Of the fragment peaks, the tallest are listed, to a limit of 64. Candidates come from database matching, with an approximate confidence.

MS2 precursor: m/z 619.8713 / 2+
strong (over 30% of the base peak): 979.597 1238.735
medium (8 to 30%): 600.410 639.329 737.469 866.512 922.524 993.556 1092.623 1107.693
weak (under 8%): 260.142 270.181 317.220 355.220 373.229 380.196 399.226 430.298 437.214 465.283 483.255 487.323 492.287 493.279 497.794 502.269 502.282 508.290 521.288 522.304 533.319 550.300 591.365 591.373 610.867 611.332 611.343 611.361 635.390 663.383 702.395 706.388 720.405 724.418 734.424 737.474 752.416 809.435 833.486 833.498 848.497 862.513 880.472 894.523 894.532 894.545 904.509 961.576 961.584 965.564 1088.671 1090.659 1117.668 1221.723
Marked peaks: 317.220 y3+, 430.298 y4+, 487.323 y5+, 600.410 y6+, 737.469 y7+, 866.512 y8+, 979.597 y9+, 1107.693 y10+, 260.142 b2+, 373.229 b3+, 502.269 b4+, 639.329 b5+, 752.416 b6+, 809.435 b7+, 922.524 b8+, 993.556 b9+, 1092.623 b10+, 848.497 y8-H2O+, 961.584 y9-H2O+, 1090.659 y10-NH3+, 355.220 b3-H2O+, 904.509 b8-H2O+, 611.332 a5+, 724.418 a6+, 894.523 a8+, 965.564 a9+, 610.867 precursor-H2O++, 611.361 precursor-NH3++, 1238.735 precursor+, 380.196 int. LEH, 437.214 int. EHIG, 493.279 int. LEHI, 508.290 int. KLEH
Shortlist:
#1 MKLEHIGIAVK [0.99]
Mods: none
Error: +5.1 ppm
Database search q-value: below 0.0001
Source protein: Methylmalonyl-CoA epimerase (mce, A0A3M7LE78)
Protein positions: 1-11
Observed mass: 1237.728 Da
Residues the ladder does not order: none

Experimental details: The analysed material came from Chryseobacterium nematophagum. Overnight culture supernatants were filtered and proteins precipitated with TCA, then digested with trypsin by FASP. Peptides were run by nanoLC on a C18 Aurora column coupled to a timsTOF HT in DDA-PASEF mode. Sample conditions: material: culture supernatant (secreted proteins); time: overnight culture; extract: TCA precipitation. Protease used: trypsin. The mass spectrometer used for acquisition was timsTOF HT.